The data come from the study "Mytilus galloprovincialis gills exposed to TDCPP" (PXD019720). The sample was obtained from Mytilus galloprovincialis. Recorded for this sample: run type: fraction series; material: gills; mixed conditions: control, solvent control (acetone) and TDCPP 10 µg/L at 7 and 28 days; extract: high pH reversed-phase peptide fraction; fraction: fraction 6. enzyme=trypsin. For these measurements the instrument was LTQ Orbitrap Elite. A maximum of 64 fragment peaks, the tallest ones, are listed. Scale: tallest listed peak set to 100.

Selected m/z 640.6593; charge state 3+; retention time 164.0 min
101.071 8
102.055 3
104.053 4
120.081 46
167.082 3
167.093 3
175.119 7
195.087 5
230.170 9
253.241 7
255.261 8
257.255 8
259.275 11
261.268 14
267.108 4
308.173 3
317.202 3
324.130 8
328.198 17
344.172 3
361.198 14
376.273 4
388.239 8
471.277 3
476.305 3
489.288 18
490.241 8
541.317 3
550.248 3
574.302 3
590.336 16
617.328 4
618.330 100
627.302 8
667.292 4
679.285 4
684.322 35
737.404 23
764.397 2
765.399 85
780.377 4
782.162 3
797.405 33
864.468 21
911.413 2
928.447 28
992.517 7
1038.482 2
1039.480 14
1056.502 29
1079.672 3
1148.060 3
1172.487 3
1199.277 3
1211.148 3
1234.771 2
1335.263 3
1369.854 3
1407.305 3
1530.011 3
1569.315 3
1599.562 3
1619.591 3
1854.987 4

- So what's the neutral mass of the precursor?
  Evaluating 3 × (m/z − 1.00728) gives 1918.956 Da.

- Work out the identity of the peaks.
  175.119 y1 +R, 361.198 y2 +W, 490.241 y3 +E, 627.302 y4 +H, 684.322 y5 +G, 797.405 y6 +L, 928.447 y7 +M, 1056.502 y8 +Q, 317.202 b1 +[+229.1629]-S, 388.239 b2 +A, 489.288 b3 +T, 618.330 b4 +E, 765.399 b5 +F, 864.468 b6 +V, 992.517 b7 +Q, 344.172 y2-17, 667.292 y5-17, 911.413 y7-17, 1039.480 y8-17, 471.277 b3-18, 590.336 a4, 737.404 a5, 167.093 GH-28 internal, 195.087 GH internal, 267.108 HE internal, 308.173 LGH internal, 324.130 GHE internal, 101.071 imm Q, 102.055 imm E, 104.053 imm M, 120.081 imm F, 230.170 intact tag

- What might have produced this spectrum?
  [+229.1629]-SATEFVQMLGHEWR, very high, 99%

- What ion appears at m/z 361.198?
  m/z: 361.198 | Ion: y2 | Description: the last 2 residues (WR), charge 1+